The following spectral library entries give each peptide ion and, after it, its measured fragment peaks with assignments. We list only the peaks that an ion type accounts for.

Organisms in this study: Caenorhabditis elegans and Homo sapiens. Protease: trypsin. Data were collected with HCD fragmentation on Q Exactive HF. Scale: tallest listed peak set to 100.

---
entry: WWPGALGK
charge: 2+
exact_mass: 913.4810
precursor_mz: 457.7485
mz: [70.066, 84.081, 86.097, 129.102, 130.086, 147.113, 159.092, 186.124, 187.108, 204.135, 226.119, 271.668, 317.218, 339.202, 345.172, 388.255, 396.222, 445.276, 542.331]
intensity: [38, 18, 100, 25, 14, 23, 48, 7, 5, 18, 40, 6, 13, 16, 19, 4, 4, 8, 45]
label: ["imm. P", "imm. K-NH3", "imm. L/I", "y1-H2O", "y1-NH3", "y1", "imm. W", "y2-H2O", "y2-NH3", "y2", "internal PGA", "y6^2", "y3", "internal PGAL", "a2", "y4", "internal PGALG", "y5", "y6"]
Confidence: firm

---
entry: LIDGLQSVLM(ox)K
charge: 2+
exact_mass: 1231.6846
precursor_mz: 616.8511
mz: [86.097, 101.071, 129.102, 130.086, 143.118, 147.113, 171.112, 187.108, 199.181, 201.124, 227.176, 229.119, 230.150, 261.126, 286.139, 294.148, 342.203, 343.234, 371.229, 399.224, 407.232, 414.199, 442.303, 506.297, 529.336, 593.334, 640.363, 657.396, 704.364, 721.391, 891.492, 942.527, 1006.524, 1055.606]
intensity: [100, 3, 8, 5, 2, 10, 2, 3, 81, 6, 14, 3, 2, 3, 12, 12, 3, 7, 2, 5, 16, 4, 2, 3, 5, 11, 3, 2, 4, 5, 4, 20, 16, 2]
label: ["imm. L/I", "imm. Q", "y1-H2O", "y1-NH3", "internal GL-CO", "y1", "internal GL", "internal SV", "a2", "internal ID-CO", "b2", "internal ID", "y2-CH4SO", "internal LM(ox)", "internal IDG", "y2", "b3", "y3-CH4SO", "a4", "b4", "y3", "internal DGLQ", "y4-CH4SO", "y4", "y5-CH4SO", "y5", "b6", "y6-CH4SO", "y6-NH3", "y6", "y8", "y9-CH4SO", "y9", "y10-CH4SO"]
Confidence: firm

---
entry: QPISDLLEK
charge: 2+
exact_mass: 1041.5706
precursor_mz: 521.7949
mz: [84.045, 84.081, 86.097, 88.040, 101.071, 102.056, 129.102, 130.086, 147.113, 208.107, 209.092, 258.145, 276.156, 316.153, 356.219, 389.243, 429.234, 502.323, 512.786, 636.337, 704.384, 749.417, 817.469]
intensity: [8, 13, 100, 4, 6, 10, 23, 14, 22, 6, 12, 9, 8, 5, 4, 3, 4, 4, 10, 7, 10, 3, 4]
label: ["imm. E-H2O", "imm. K-NH3", "imm. L/I", "imm. D", "a1", "imm. E", "y1-H2O", "y1-NH3", "y1", "b2-H2O", "b2-NH3", "y2-H2O", "y2", "internal ISD", "internal LLE", "y3", "internal ISDL", "y4", "precursor-H2O^2", "b6-H2O", "y6", "b7-H2O", "y7"]
Confidence: firm